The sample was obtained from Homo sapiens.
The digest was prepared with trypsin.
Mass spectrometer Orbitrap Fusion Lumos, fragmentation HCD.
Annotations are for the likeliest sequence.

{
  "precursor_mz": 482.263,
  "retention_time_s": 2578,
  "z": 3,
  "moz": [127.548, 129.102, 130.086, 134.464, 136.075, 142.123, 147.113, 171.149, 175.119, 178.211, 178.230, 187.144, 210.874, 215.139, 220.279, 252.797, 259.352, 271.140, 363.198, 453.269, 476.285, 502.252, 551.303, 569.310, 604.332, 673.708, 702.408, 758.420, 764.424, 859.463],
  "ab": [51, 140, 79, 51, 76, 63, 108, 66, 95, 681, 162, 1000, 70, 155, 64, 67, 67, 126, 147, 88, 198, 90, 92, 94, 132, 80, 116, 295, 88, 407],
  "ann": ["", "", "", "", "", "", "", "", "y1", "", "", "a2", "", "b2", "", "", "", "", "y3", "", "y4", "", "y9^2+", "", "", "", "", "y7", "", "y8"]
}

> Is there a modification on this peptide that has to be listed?
Yes. Reportable: a diglycine remnant of ubiquitin on K4.

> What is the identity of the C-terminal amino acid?
That is arginine (R).

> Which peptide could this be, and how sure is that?
TLEK[GG]TGPQLTSR
Estimated confidence: 99%

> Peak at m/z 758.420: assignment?
Identity of m/z 758.420: y7 - the last 7 residues (GPQLTSR), charge 1+.